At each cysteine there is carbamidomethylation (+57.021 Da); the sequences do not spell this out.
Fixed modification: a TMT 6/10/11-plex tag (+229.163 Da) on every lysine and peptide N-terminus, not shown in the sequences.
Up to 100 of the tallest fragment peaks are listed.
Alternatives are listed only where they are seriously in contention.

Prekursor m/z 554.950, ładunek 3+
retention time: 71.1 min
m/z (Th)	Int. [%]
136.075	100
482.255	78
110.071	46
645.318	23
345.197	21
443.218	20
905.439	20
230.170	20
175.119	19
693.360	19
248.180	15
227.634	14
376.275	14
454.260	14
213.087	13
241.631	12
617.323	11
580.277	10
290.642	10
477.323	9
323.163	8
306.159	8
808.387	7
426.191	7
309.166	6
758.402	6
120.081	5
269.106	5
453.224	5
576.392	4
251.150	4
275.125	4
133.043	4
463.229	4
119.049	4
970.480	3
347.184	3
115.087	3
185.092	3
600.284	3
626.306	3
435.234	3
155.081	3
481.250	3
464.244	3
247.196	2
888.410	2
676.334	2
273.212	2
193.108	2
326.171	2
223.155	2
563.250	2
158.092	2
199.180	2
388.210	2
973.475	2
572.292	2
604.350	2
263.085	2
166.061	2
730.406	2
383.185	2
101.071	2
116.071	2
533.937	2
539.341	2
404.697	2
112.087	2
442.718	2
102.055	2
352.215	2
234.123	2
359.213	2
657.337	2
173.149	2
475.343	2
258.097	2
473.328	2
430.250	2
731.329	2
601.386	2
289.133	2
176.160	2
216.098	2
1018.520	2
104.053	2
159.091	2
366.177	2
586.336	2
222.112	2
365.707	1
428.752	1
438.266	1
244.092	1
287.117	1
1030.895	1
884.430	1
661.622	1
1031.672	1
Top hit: DHYLPDLHHMR [99%]
Mods: only the fixed ones
Monoisotopic mass: 1661.8299 Da
Intensity explained: 77%
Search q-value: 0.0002
Source protein: Laminin subunit alpha-5 (Lama5, Q61001)
Location: 870-880
Fragment assignments: imm. Y (136.075), b2 (482.255), imm. H (110.071), b3 (645.318), b1 (345.197), y3 (443.218), y7 (905.439), cleaved tag (230.170), y1 (175.119), y5 (693.360), a2 (454.260), internal PD (213.087), b2 2+ (241.631), a3 (617.323), y4 (580.277), y4 2+ (290.642), b3 2+ (323.163), y2 (306.159), y6 (808.387), y3-NH3 (426.191), b4 (758.402), internal HM (269.106), y7 2+ (453.224), internal LH (251.150), internal HH (275.125), internal PDLH (463.229), b6 (970.480), y5 2+ (347.184), internal PD-CO (185.092), internal PDLHH (600.284), b2-H2O (464.244), y7-NH3 (888.410), y5-NH3 (676.334), internal LPD (326.171), internal LH-CO (223.155), y4-NH3 (563.250), y1-NH3 (158.092), internal LHH (388.210), a4 (730.406), y6 2+ (404.697), imm. R-NH3 (112.087), internal PDLHHM (731.329), y2-NH3 (289.133), y8 (1018.520), imm. M (104.053), internal DLH (366.177), y3 2+ (222.112)

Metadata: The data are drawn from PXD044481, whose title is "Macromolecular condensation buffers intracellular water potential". The sample is from Mus musculus. The protein sample was treated with trypsin for digestion. These are HCD spectra acquired on Q Exactive.